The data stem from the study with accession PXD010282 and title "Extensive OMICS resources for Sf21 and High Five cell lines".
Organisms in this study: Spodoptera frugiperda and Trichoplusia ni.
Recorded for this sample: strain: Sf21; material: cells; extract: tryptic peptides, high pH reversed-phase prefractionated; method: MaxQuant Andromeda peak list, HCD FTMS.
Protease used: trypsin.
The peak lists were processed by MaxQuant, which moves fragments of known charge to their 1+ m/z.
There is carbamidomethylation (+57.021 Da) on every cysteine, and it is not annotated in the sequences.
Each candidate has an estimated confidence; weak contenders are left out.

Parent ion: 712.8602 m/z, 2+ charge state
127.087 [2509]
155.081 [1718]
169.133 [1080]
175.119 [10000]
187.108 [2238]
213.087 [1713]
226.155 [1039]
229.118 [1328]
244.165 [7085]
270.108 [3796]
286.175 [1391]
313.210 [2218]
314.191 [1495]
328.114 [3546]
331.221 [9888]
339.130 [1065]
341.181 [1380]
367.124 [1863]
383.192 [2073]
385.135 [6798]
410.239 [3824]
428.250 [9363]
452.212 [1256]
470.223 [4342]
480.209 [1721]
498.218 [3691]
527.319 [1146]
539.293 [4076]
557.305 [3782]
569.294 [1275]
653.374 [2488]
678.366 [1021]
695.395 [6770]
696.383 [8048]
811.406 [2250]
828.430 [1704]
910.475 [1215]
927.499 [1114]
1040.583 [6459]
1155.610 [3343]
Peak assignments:
  127.09 a2+
  155.08 b2+
  175.12 y1+
  213.09 PD internal
  229.12 DL internal
  270.11 b3+
  313.21 y2-H2O+
  314.19 y2-NH3+
  328.11 PDD internal
  331.22 y2+
  367.12 b4-H2O+
  383.19 DPVA internal
  385.14 b4+
  470.22 a5+
  480.21 b5-H2O+
  498.22 b5+
  539.29 PVADR internal
  695.40 y6-H2O+
  696.38 y6-NH3+
  811.41 y7-NH3+
  828.43 y7+
  910.48 y8-NH3+
  927.50 y8+
  1040.58 y9+
  1155.61 y10+
Suggested sequence: GPDDLVDPVADRR
Confidence: high, 99%
Formula: C59H97N19O22
Explained intensity: 70%
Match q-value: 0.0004